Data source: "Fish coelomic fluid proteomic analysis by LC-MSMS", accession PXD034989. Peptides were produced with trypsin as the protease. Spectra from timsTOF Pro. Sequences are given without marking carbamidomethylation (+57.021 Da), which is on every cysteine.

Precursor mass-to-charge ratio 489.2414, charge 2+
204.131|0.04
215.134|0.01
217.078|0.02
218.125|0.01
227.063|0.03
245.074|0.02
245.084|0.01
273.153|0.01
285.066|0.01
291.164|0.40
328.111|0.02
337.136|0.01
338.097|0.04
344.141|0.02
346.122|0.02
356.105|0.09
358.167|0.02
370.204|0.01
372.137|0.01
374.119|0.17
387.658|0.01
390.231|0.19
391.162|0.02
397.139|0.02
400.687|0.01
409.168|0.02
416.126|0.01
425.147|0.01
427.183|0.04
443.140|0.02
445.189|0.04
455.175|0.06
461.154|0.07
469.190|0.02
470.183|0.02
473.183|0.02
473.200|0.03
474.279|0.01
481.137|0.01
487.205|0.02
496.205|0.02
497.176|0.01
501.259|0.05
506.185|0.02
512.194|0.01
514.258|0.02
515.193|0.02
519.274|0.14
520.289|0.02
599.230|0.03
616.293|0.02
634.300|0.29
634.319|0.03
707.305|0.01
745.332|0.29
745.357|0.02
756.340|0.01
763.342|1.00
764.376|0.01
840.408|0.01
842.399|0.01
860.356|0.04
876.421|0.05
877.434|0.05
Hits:
* TIEDEVSGK | 99%
Modifications: none; Molecular formula: C40H68N10O18; Precursor error: -3.1 ppm; Explained intensity: 75%; Cleavages seen: 7 of 8; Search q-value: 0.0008; From protein: Low-density lipoprotein receptor-related protein 2-like isoform X2 (LOC113072713, A0A6P6MYQ4); Location: 171-179; Stretches of unproven order: G8-K9
Ion assignments: y2 (204.131) | y3 (291.164) | y4 (390.231) | y5 (519.274) | y6 (634.300) | y7 (763.342) | y8 (876.421) | b2 (215.134) | y3-H2O (273.153) | y5-H2O (501.259) | y6-H2O (616.293) | y7-H2O (745.332) | b7-H2O (756.340) | int. ED-CO (217.078) | int. ED-H2O (227.063) | int. ED (245.074) | int. DEV (344.141) | int. EDE-H2O (356.105) | int. EDE (374.119) | int. EDEV (473.183)